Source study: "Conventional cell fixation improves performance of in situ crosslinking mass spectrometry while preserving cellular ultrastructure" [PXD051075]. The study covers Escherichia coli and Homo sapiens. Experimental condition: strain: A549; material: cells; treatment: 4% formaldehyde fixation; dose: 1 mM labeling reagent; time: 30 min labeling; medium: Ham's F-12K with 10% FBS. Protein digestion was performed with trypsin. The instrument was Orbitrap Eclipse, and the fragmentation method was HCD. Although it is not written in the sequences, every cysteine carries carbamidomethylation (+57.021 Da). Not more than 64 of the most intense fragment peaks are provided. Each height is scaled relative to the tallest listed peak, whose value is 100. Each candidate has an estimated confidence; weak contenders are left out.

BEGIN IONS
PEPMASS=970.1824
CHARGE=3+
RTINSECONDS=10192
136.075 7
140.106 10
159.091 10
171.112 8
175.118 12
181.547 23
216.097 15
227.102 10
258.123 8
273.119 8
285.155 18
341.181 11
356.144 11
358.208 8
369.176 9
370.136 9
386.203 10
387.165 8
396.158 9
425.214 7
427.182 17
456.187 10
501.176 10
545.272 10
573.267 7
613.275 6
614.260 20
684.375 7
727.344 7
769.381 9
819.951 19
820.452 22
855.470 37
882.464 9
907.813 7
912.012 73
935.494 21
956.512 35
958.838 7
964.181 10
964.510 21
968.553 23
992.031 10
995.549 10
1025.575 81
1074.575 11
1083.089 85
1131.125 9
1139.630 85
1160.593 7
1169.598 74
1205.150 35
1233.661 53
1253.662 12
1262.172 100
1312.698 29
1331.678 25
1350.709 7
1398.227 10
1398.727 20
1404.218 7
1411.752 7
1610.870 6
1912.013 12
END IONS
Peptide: IGNTGGMLDNILASK[Propionyl]LYRPGSVAYVSR, fairly confident
PTMs: propionylation on K15; Share of listed intensity explained: 71%; Backbone bonds with an ion: 16 of 26; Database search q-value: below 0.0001; Order not shown by the fragments: S14-K15, L16-R18, P19-S26
Interpreted peaks: 1262.172 -> y23++, 1139.630 -> y20++, 1083.089 -> y19++, 1025.575 -> y18++, 912.012 -> y16++, 1233.661 -> y22++, 855.470 -> y15++, 1205.150 -> y21++, 1312.698 -> y24++, 968.553 -> y17++, 820.452 -> y14++ M+1, 964.510 -> precursor-NH3+++, 935.494 -> y9, 614.260 -> b7-NH3, 1398.727 -> y26++ M+1, 819.951 -> y14++, 285.155 -> b3, 216.097 -> internal NT, 175.118 -> y1, 1253.662 -> y23-NH3++, 341.181 -> internal PGSV, 1074.575 -> y10-NH3, 386.203 -> b4, 964.181 -> precursor-H2O+++, 1398.227 -> y26++, 1131.125 -> y20-NH3++, 369.176 -> b4-NH3, 273.119 -> internal GNT, 171.112 -> b2, 358.208 -> a4, 684.375 -> y12++, 425.214 -> b5-H2O, 136.075 -> imm(Y), 727.344 -> b8-NH3, 1350.709 -> y12-NH3, 613.275 -> b7-H2O